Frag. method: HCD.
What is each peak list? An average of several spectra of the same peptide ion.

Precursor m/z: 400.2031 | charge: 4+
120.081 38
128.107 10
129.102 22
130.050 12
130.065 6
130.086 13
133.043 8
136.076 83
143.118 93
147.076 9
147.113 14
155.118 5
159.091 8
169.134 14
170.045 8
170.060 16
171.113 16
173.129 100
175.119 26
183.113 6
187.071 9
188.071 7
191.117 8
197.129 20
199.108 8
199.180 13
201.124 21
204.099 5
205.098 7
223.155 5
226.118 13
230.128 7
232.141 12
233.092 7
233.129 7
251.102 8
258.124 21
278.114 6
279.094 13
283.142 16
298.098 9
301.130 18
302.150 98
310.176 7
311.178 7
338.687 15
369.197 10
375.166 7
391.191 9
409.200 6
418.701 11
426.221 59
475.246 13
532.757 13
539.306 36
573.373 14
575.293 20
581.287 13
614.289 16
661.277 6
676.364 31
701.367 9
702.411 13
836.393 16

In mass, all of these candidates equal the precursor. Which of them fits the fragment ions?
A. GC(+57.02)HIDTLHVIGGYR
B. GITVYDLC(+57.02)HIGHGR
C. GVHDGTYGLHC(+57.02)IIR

B, that is, GITVYDLC(+57.02)HIGHGR.

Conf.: 0.99
Explained peaks: 173.129 internal TV-CO, 143.118 a2, 136.076 immonium Y, 426.221 y4, 539.306 y5, 676.364 y6, 175.119 y1, 201.124 internal TV, 171.113 b2, 614.289 y10^2, 836.393 y7, 338.687 y6^2, 279.094 internal YD, 475.246 y8^2, 532.757 y9^2, 232.141 y2, 418.701 y7^2, 369.197 y3, 298.098 internal C(+57.02)H, 251.102 internal YD-CO, 133.043 immonium C(cam), 183.113 internal TV-H2O